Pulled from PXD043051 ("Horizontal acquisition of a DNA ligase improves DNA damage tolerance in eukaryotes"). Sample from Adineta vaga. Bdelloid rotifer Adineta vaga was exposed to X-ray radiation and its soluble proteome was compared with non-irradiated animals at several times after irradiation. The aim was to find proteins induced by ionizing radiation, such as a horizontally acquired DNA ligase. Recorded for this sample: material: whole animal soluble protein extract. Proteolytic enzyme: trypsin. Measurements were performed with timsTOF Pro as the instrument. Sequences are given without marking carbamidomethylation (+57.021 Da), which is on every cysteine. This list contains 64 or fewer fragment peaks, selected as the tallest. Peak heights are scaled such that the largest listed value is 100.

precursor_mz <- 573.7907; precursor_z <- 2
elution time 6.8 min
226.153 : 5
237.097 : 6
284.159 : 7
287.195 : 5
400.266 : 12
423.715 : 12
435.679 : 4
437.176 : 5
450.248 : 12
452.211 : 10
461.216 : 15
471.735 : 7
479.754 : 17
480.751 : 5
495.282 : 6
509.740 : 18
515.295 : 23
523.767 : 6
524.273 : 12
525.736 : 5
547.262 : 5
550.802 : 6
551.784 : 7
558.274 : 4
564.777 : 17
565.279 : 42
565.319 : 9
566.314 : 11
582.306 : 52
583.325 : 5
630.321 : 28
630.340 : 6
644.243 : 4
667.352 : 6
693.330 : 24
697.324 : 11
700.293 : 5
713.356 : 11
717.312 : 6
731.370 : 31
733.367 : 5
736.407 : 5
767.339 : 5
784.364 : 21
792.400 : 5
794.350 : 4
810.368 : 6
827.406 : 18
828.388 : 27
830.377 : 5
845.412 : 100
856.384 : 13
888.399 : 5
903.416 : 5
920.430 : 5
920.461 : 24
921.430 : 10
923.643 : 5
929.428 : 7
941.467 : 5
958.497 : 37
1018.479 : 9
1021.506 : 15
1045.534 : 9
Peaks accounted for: y4 at 582.306, y5 +D at 697.324, y6 +S at 784.364, y7 +H at 921.430, y7(2+) at 461.216, y8 +P at 1018.479, y8(2+) at 509.740, b2 +KP at 226.153, b4 +HS at 450.248, b5 +D at 565.279, y6-NH3 at 767.339, y7-H2O at 903.416, y7-H2O(2+) at 452.211, b5-H2O at 547.262, precursor-H2O(2+) at 564.777
Peptide call: KPHSDPFYR, 0.99
Formula: C53H75N15O14; Calculated mass: 1145.5618 Da; Precursor error: +4.4 ppm; Bond coverage: 5 of 8; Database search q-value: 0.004; Measured neutral mass: 1145.567 Da; Cleavage: one end was not made by the enzyme; Residues whose order the peaks leave open: P6-R9